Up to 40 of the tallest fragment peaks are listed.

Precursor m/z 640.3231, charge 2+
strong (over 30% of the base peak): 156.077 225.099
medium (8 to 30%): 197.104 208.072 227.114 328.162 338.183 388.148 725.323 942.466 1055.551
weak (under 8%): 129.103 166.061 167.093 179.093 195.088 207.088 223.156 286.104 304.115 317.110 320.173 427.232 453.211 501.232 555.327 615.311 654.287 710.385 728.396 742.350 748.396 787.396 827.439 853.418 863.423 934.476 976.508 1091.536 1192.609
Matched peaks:
y1 156.08
y2 227.11
y3 328.16
y4 427.23
y5 555.33
y8 827.44
y9 942.47
y10 1055.55
y11 1192.61
b2 225.10
b3 338.18
b4 453.21
b6 654.29
b7 725.32
b8 853.42
b2-H2O 207.09
b3-H2O 320.17
b9-H2O 934.48
a2 197.10
int DSN 317.11
int DSNA 388.15
Match: SHIDSNAKVTAH (prob. 0.99)
Modifications: none
Chemical formula: C53H86N18O19
Precursor mass error: -0.0 ppm
Intensity explained: 76%
Cleavages seen: 10 of 11
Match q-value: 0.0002
Protein: Malate dehydrogenase, mitochondrial (mdh-2, O02640)
Precursor neutral mass: 1278.632 Da
Termini: one end was not made by the enzyme

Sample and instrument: Biological source: Caenorhabditis elegans. Sample conditions: strain: syp-4::ha(ie29); gfp::cosa-1(meIs8); genotype: HA-tagged SYP-4, GFP-tagged COSA-1; material: meiotic nuclei from germline; time: young adult (48 hours after L1); medium: peptone-enriched nematode growth medium with E. coli OP50; treatment: bait: anti-HA antibody (SYP-4::HA); extract: anti-HA immunoprecipitation, in-gel digestion. The proteins had been digested by chymotrypsin.